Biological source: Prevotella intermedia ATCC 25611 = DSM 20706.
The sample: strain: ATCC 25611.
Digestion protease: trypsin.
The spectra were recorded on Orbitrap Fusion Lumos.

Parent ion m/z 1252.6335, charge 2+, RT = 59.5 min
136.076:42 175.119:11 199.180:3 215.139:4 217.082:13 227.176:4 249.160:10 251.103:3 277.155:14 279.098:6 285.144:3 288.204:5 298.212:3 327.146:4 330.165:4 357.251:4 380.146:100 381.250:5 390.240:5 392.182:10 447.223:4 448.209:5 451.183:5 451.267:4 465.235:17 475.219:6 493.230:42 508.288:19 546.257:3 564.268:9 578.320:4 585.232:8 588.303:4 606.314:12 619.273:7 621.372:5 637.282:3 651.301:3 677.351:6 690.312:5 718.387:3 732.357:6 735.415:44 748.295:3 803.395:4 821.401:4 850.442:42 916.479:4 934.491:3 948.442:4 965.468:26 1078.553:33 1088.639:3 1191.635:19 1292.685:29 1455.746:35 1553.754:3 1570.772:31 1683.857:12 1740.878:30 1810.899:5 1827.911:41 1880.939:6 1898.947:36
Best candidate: TDYLIASGLDYTILDDNIGYLR - 99%
Mods: none
Chemical formula: C113H174N26O38
Monoisotopic mass: 2503.2482 Da
Residues whose order the peaks leave open: T1-D2
Identified fragments: 136.076 -> imm(Y) | 175.119 -> y1 | 199.180 -> internal LI-CO | 215.139 -> internal TI | 217.082 -> b2 | 227.176 -> internal LI | 249.160 -> internal YL-CO | 251.103 -> internal DY-CO | 277.155 -> internal YL | 279.098 -> internal DY | 288.204 -> y2 | 298.212 -> internal LIA | 380.146 -> b3 | 390.240 -> internal YLI | 392.182 -> internal DYL | 451.267 -> y3 | 465.235 -> a4 | 475.219 -> b4-H2O | 493.230 -> b4 | 508.288 -> y4 | 578.320 -> a5 | 588.303 -> b5-H2O | 606.314 -> b5 | 621.372 -> y5 | 677.351 -> b6 | 718.387 -> y6-NH3 | 735.415 -> y6 | 803.395 -> b8-H2O | 821.401 -> b8 | 850.442 -> y7 | 916.479 -> b9-H2O | 934.491 -> b9 | 948.442 -> y8-NH3 | 965.468 -> y8 | 1078.553 -> y9 | 1191.635 -> y10 | 1292.685 -> y11 | 1455.746 -> y12 | 1553.754 -> y13-NH3 | 1570.772 -> y13 | 1683.857 -> y14 | 1740.878 -> y15 | 1810.899 -> y16-NH3 | 1827.911 -> y16 | 1880.939 -> y17-H2O | 1898.947 -> y17